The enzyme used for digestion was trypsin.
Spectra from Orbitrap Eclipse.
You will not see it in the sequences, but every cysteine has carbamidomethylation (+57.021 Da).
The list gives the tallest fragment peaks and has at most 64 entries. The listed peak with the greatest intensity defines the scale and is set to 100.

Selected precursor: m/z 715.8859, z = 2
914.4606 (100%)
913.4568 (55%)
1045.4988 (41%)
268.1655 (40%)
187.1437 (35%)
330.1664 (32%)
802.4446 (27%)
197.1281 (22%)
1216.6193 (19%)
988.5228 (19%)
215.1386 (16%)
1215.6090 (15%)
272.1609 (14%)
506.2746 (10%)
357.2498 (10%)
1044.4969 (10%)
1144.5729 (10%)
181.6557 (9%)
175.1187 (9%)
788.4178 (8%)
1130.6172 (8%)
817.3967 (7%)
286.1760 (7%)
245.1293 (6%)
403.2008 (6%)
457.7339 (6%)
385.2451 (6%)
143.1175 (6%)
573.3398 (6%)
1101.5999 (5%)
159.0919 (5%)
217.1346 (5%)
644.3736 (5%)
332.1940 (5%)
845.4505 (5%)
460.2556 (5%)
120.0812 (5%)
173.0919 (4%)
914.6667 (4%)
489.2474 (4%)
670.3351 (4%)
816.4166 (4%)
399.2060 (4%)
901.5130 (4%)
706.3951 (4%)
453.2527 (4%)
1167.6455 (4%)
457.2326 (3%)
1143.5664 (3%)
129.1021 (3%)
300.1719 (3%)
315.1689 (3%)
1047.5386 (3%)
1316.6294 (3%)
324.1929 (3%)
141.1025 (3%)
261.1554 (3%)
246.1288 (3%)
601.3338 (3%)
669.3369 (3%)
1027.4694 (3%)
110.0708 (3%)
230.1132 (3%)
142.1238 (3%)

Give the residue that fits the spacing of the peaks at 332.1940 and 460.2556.
Between the peaks lies a gap of 128.0616, matching glutamine (Q), for which the residue mass is 128.0586.

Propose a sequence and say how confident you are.
TLDLWSAALQANK (0.99)

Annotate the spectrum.
129.1021 y1-H2O
159.0919 immonium W
187.1437 a2
197.1281 b2-H2O
215.1386 b2
230.1132 int SAA
261.1554 y2
315.1689 y3-NH3
330.1664 b3
332.1940 y3
460.2556 y4
573.3398 y5
644.3736 y6
802.4446 y8
988.5228 y9
1101.5999 y10
1216.6193 y11
Another precursor seems to contribute: ITAVMPFYPYAR (2+), giving y1 175.1187, b3 286.1760, b4 385.2451, y4 506.2746, y5 669.3369, y7 913.4568, y8 1044.4969, y9 1143.5664